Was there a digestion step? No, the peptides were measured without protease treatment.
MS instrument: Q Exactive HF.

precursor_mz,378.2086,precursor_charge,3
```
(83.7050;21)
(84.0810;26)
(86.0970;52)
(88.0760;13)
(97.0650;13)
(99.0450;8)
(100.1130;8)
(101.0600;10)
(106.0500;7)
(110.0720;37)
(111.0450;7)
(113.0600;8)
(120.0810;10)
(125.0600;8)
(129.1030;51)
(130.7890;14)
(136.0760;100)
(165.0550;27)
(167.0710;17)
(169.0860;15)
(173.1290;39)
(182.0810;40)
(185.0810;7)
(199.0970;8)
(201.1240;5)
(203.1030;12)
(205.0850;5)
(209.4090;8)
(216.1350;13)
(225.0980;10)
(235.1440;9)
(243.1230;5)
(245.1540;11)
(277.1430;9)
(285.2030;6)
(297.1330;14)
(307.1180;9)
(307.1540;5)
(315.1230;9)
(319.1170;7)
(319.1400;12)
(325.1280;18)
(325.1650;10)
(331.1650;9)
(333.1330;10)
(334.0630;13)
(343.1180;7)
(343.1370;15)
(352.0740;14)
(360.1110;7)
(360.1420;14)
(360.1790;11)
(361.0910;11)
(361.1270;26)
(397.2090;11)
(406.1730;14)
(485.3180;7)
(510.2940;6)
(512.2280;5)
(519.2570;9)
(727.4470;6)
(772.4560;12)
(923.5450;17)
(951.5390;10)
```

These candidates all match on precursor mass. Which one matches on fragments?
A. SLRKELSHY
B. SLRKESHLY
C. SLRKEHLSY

A, sequence SLRKELSHY. Compare the matched b and y ions: 8 for A, 5 for B and 5 for C.

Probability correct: 90%
Runners-up: KRLSELHSY - 5%
Annotated peaks under the best match: 182.08 -> y1 | 319.14 -> y2 | 406.17 -> y3 | 519.26 -> y4 | 201.12 -> b2 | 485.32 -> b4 | 727.45 -> b6 | 951.54 -> b8 | 173.13 -> a2 | 923.55 -> a8 | 84.08 -> K-NH3 immonium | 86.10 -> L/I immonium | 110.07 -> H immonium | 136.08 -> Y immonium